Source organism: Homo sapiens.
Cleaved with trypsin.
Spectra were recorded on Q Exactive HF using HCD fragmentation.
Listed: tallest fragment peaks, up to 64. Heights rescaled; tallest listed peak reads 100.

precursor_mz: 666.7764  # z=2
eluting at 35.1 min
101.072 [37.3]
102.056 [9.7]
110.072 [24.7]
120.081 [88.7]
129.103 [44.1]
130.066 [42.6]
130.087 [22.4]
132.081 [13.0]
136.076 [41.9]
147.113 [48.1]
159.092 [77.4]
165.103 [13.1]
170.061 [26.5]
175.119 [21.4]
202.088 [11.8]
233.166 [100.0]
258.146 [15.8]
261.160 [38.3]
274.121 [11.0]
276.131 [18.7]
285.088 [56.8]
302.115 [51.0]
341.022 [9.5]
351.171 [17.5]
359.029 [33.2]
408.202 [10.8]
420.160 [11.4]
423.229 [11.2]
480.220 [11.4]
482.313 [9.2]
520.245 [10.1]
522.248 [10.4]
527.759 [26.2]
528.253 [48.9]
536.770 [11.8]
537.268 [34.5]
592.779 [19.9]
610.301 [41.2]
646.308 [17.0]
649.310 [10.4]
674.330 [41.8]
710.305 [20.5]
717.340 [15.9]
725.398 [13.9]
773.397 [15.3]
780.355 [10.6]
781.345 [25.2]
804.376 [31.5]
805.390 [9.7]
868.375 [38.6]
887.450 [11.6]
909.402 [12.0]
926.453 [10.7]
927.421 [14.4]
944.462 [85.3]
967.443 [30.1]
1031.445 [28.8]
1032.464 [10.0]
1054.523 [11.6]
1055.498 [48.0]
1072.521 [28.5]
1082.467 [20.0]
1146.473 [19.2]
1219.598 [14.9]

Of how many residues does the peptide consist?
11 amino acid residues.

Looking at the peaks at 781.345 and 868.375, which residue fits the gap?
Measured gap 87.030 versus residue mass 87.032: a match to serine (S).

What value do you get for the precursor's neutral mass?
Take the m/z, subtract 1.00728, multiply what remains by 2, and you get 1331.538 Da.

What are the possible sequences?
  WDYSATEEGM[Oxidation]K [99%]

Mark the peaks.
y1 at 147.113 | y3 at 351.171 | y4 at 480.220 | y6 at 710.305 | y7 at 781.345 | y8 at 868.375 | y9 at 1031.445 | y10 at 1146.473 | b2 at 302.115 | y1-H2O at 129.103 | y1-NH3 at 130.087 | y6-CH4SO at 646.308 | y7-CH4SO at 717.340 | y8-CH4SO at 804.376 | y9-CH4SO at 967.443 | y10-CH4SO at 1082.467 | a2 at 274.121 | imm. E at 102.056 | imm. Y at 136.076 | imm. W at 159.092
Probable co-eluting peptide: IFQGNVHNFEK [z=2] - b2 at 261.160 | y4 at 537.268 | y5 at 674.330 | y6 at 773.397 | y8 at 944.462 | y9 at 1072.521 | y10 at 1219.598